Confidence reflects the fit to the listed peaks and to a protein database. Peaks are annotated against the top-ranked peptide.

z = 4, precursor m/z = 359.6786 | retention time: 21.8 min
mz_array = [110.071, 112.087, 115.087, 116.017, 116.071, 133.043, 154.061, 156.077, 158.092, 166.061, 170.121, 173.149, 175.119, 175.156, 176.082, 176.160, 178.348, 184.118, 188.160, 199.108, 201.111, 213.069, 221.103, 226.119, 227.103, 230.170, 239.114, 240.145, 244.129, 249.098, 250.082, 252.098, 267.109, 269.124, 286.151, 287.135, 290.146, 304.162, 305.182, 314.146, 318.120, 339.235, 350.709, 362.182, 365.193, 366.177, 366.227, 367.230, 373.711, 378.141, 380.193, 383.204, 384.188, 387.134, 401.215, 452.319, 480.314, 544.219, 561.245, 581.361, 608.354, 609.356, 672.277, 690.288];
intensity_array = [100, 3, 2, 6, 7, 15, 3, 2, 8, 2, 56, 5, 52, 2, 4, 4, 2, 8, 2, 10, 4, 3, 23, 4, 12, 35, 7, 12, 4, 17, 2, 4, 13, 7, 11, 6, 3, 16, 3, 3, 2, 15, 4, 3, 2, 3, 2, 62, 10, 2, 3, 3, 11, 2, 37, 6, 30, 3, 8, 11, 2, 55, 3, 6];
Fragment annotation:
y1	175.119
y2	304.162
y3	401.215
y3 2+	201.111
y4	561.245
y5	690.288
b1	367.230
b1 2+	184.118
b2	480.314
b3	609.356
b3 2+	305.182
b4 2+	373.711
y1-NH3	158.092
y2-H2O	286.151
y2-NH3	287.135
y3-H2O	383.204
y3-NH3	384.188
y4-NH3	544.219
y5-H2O	672.277
a1	339.235
a2	452.319
a3	581.361
int PE-CO	199.108
int PE	227.103
int EH-CO	239.114
int EH-H2O	249.098
int EH	267.109
int LEH-H2O	362.182
int LEH	380.193
int EC[+57.0215]P	387.134
immonium H	110.071
immonium R-NH3	112.087
immonium C(cam)	133.043
whole tag	230.170
Peptide candidates:
- [+229.1629]-HLEHEC[+57.0215]PER	99%
PTMs: a TMT 6/10/11-plex tag on the N-terminus and carbamidomethylation on C6
Monoisotopic mass: 1434.6877 Da
Error: -1.7 ppm
Matched intensity: 77%
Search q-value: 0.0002
Protein match: TNF receptor-associated factor 2 (TRAF2, Q12933)

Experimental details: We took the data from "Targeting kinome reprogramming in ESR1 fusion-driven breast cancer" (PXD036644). The study covers Homo sapiens and Mus musculus. Sample conditions: material: patient-derived xenograft tumor; clinical group: ER-positive breast cancer; fraction: 05. The enzyme used for digestion was trypsin. MS/MS on LTQ Orbitrap, fragmentation by HCD.